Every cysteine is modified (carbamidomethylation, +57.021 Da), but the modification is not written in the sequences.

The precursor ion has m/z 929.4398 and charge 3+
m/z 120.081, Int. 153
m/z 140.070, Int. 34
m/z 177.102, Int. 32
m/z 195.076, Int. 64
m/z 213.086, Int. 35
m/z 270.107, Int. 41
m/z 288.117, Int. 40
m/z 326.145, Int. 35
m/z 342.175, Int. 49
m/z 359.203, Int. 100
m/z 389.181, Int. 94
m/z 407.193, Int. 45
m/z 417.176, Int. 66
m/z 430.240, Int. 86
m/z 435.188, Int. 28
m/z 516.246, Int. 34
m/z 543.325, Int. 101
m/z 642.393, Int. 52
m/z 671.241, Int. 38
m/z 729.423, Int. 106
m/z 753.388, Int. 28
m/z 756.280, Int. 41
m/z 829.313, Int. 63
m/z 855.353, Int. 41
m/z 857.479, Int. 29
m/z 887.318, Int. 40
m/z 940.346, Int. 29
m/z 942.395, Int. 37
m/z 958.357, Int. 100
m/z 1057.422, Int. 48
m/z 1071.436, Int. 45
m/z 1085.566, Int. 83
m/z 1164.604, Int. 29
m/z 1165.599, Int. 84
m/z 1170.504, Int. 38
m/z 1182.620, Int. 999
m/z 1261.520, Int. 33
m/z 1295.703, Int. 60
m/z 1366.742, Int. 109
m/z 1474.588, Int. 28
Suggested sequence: ETGFVESAESDHMAIPGGNQSVLAPSR, probability 0.90
Mass error: -0.1 ppm | Share of listed intensity explained: 74% | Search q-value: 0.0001 | Order not fixed by the main ion series: E1-G3, V5-M13, G17-N19, P25-R27
Annotated peaks:
- imm(F), 120.081
- b(2)-H2O, 213.086
- b(3)-H2O, 270.107
- b(3), 288.117
- PGGN internal, 326.145
- y(3)-NH3, 342.175
- y(3), 359.203
- a(4), 407.193
- b(4)-H2O, 417.176
- y(4), 430.240
- b(4), 435.188
- b(5)-H2O, 516.246
- y(5), 543.325
- y(6), 642.393
- y(7), 729.423
- y(8), 857.479
- y(11), 1085.566
- y(12)-H2O, 1164.604
- y(12)-NH3, 1165.599
- y(12), 1182.620
- y(13), 1295.703
- y(14), 1366.742

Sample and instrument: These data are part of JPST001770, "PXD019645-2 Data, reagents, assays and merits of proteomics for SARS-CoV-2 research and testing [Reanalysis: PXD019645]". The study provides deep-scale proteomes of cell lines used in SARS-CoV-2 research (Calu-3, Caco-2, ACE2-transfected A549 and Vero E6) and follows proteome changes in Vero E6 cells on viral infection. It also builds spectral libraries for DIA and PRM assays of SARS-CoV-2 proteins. The enzyme used for digestion was trypsin. Instrument = Orbitrap Fusion Lumos.